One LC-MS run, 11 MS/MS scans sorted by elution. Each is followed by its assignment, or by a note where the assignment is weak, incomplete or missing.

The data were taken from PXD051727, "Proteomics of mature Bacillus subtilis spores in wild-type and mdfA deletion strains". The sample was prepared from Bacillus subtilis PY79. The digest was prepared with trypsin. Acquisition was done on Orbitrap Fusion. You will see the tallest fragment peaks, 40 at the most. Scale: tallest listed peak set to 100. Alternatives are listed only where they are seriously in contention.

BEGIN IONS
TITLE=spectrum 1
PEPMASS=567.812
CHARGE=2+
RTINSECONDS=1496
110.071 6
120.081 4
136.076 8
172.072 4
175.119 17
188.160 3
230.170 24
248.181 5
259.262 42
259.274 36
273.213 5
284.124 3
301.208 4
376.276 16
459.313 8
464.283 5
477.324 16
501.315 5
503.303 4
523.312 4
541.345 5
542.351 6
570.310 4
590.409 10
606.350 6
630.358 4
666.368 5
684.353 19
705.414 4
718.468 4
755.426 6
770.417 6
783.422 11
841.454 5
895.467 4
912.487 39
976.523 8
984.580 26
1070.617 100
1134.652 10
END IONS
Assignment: [+229.1629]-AGM[+15.9949]ENVLR
Confidence: probable, 90%
Explained intensity: 20%
Fragment ions: tag ion 230.170, b5-CH4SO 684.353, y1 175.119, b6-CH4SO 783.422, y7-CH4SO 770.417, y4 501.315, a1 273.213, b4-CH4SO 570.310, b1 301.208, y5 630.358

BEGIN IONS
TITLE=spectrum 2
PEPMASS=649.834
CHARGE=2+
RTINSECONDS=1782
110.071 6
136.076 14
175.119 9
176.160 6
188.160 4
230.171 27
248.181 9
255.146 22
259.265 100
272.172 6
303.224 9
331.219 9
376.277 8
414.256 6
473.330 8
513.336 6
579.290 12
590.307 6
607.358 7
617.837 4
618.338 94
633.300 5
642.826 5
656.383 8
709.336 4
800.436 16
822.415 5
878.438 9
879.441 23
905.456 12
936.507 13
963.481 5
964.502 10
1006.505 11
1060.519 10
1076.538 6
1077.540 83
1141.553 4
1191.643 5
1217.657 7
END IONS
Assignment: [+229.1629]-TM[+15.9949]IESGYPR
Confidence: probable, 90%
Explained intensity: 23%
Fragment ions: tag ion 230.171, y2-NH3 255.146, b6-CH4SO 800.436, Y immonium 136.076, y5 579.290, y1 175.119, b1 331.219, a1 303.224, b4-CH4SO 656.383, y2 272.172, b2-CH4SO 414.256, parent-CH4SO²⁺ 617.837

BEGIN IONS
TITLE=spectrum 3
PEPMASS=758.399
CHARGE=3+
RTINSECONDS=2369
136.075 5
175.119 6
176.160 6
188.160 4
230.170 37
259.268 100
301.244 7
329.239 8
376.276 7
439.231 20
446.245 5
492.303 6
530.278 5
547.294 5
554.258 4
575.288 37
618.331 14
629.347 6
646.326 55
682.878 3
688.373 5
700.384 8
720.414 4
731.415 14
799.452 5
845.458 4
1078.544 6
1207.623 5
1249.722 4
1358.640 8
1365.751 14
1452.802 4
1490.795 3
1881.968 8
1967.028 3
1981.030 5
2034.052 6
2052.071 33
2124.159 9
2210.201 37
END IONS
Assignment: [+229.1629]-VYVEGK[+229.1629]DDQM[+15.9949]EEK[+229.1629]
Confidence: probable, 90%
Explained intensity: 16%
Fragment ions: tag ion 230.170, b1 329.239, y1 376.276, a1 301.244, b2 492.303, Y immonium 136.075, b7 1249.722, b4 720.414, y5-CH4SO 845.458, b8²⁺ 682.878
Apparently also in the isolation window: [+229.1629]-GENVAVYNYTR [z=2] - y1 175.119, y3 439.231, b3 530.278, b4 629.347, b5 700.384, b6 799.452

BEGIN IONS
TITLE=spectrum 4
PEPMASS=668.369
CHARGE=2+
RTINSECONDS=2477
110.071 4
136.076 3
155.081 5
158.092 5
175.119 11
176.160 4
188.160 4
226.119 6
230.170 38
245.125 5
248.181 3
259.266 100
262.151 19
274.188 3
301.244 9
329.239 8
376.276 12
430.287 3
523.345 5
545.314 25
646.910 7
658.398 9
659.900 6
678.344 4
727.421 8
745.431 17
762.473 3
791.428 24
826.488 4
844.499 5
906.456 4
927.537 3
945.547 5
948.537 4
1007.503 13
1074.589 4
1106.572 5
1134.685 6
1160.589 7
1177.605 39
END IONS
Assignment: [+229.1629]-VTDISVTESR
Confidence: secure, 99%
Explained intensity: 50%
Fragment ions: tag ion 230.170, b3 545.314, y7 791.428, y2 262.151, b5 745.431, y9 1007.503, y1 175.119, b4 658.398, a1 301.244, b5-H2O 727.421, b1 329.239, y2-NH3 245.125, b6 844.499, b7 945.547, y1-NH3 158.092, y8 906.456, y6 678.344, b6-H2O 826.488, b8 1074.589, b7-H2O 927.537, b2 430.287

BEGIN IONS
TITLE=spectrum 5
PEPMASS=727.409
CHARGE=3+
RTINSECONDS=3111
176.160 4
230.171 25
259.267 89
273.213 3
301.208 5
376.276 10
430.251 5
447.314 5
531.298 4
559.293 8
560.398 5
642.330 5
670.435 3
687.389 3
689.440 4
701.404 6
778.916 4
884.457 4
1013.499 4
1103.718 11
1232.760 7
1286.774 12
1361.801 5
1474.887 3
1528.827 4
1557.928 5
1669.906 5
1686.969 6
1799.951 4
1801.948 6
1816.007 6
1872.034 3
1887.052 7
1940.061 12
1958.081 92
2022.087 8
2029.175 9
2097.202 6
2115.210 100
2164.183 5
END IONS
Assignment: [+229.1629]-AEEM[+15.9949]IEEGK[+229.1629]ELAK[+229.1629]
Confidence: probable, 90%
Explained intensity: 26%
Fragment ions: tag ion 230.171, y6 1103.718, y1 376.276, b3 559.293, y7 1232.760, y12-CH4SO 1816.007, y11-CH4SO 1686.969, b2 430.251, y8 1361.801, b11-CH4SO 1669.906, y10-CH4SO 1557.928, y3 560.398, b1 301.208, b4-CH4SO 642.330, y2 447.314, b6-CH4SO 884.457, a3 531.298, b7-CH4SO 1013.499, y4 689.440, y9 1474.887, a1 273.213

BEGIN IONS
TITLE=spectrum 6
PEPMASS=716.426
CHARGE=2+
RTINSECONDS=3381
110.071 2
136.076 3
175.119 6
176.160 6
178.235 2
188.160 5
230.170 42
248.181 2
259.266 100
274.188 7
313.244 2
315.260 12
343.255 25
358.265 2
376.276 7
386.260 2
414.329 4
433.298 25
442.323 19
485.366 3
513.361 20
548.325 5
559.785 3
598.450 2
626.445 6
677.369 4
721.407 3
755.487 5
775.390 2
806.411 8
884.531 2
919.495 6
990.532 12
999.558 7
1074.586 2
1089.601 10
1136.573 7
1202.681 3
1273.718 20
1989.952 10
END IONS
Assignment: [+229.1629]-LVAIEEDGK[+229.1629]
Confidence: secure, 99%
Explained intensity: 55%
Fragment ions: tag ion 230.170, y2 433.298, b1 343.255, b3 513.361, b2 442.323, a1 315.260, y7 990.532, y8 1089.601, y5 806.411, b7 999.558, y1 376.276, b4 626.445, y6 919.495, y3 548.325, b5 755.487, y4 677.369, a2 414.329, a3 485.366, y1-H2O 358.265, b6 884.531, a4 598.450

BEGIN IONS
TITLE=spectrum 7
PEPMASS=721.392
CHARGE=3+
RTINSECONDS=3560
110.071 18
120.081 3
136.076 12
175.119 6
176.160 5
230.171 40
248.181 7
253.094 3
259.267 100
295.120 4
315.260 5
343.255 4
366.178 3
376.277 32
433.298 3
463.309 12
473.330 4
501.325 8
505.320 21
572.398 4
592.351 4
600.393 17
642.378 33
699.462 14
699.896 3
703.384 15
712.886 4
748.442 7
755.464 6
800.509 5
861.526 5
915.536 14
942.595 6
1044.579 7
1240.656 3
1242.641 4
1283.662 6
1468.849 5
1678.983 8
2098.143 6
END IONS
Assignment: [+229.1629]-IGTVVTDEM[+15.9949]DTLHEK[+229.1629]
Confidence: probable, 90%
Explained intensity: 51%
Fragment ions: tag ion 230.171, y3 642.378, y1 376.277, y2 505.320, H immonium 110.071, b4 600.393, b7 915.536, b5 699.462, b3 501.325, b8 1044.579, y4 755.464, a1 315.260, b6 800.509, a4 572.398, b1 343.255, b10-CH4SO 1242.641, a3 473.330

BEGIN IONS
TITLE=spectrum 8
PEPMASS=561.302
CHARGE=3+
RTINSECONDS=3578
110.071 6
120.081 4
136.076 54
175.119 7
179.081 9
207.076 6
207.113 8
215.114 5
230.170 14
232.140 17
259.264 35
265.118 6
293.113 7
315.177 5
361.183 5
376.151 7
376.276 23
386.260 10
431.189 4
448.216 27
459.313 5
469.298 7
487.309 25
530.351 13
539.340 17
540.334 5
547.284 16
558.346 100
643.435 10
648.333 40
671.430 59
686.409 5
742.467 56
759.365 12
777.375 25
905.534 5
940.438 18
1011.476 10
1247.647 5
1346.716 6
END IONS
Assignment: [+229.1629]-GVTAIAYETVSEGR
Confidence: secure, 99%
Explained intensity: 81%
Fragment ions: b4 558.346, b5 671.430, b6 742.467, Y immonium 136.076, y6 648.333, y4 448.216, y7 777.375, b3 487.309, y8 940.438, y2 232.140, y5 547.284, tag ion 230.170, a4 530.351, y7-H2O 759.365, y9 1011.476, b2 386.260, a5 643.435, y1 175.119, b3-H2O 469.298, int YE 293.113, int YE-CO 265.118, y3 361.183, a3 459.313, b7 905.534, b4-H2O 540.334, y2-NH3 215.114, y4-NH3 431.189

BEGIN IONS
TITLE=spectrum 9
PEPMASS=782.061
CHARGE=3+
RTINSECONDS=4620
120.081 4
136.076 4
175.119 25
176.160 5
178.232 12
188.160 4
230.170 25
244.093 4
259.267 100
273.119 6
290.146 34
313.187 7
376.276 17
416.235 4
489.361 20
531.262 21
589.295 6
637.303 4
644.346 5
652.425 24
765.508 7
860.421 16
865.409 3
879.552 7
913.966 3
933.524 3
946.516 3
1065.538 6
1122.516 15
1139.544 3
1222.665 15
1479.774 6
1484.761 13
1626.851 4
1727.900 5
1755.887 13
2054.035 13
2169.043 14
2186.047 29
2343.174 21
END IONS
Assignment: [+229.1629]-GEDLTDFDK[+229.1629]FEALDDR
Confidence: secure, 99%
Explained intensity: 42%
Fragment ions: y2 290.146, tag ion 230.170, y1 175.119, b3 531.262, b6 860.421, y8 1222.665, b8 1122.516, y10 1484.761, b11 1755.887, b9 1479.774, y5 589.295, y2-NH3 273.119, b4 644.346, a11 1727.900, b10 1626.851, F immonium 120.081, b2 416.235, b12²⁺ 913.966, y7 865.409

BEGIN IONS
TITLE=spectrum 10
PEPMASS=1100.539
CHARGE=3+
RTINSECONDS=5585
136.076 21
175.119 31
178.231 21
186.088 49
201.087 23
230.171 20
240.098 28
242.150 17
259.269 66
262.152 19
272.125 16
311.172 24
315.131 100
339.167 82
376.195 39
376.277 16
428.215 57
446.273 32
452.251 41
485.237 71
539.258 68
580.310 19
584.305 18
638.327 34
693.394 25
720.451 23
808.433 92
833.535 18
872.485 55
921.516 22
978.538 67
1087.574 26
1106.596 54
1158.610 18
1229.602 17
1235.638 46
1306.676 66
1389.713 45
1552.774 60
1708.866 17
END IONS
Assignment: [+229.1629]-LLTYLTTEPSVNDSQDPEITSIEM[+15.9949]DSR
Confidence: uncertain, 60%
Fragment ions: y1 175.119, b4 720.451, Y immonium 136.076, tag ion 230.171, y2 262.152, b5 833.535, y11-CH4SO 1229.602

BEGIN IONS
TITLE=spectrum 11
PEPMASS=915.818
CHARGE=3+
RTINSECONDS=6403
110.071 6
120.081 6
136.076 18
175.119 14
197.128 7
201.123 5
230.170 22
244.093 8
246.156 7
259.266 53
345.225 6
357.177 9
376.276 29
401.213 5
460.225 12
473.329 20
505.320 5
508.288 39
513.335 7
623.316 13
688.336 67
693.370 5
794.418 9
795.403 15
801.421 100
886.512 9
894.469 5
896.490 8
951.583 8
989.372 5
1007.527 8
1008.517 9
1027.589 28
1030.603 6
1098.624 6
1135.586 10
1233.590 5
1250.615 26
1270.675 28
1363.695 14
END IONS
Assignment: [+229.1629]-DDIDLLLAGDLLNQNVTANYVAR
Confidence: probable, 90%
Explained intensity: 62%
Fragment ions: b5 801.421, b4 688.336, y4 508.288, b10 1270.675, b7 1027.589, tag ion 230.170, Y immonium 136.076, y1 175.119, b2 460.225, y10 1135.586, int LAGD 357.177, y7 794.418, y9 1007.527, b6-H2O 896.490, int AGD 244.093, y2 246.156, b8 1098.624, y3 345.225, int VT 201.123, y6 693.370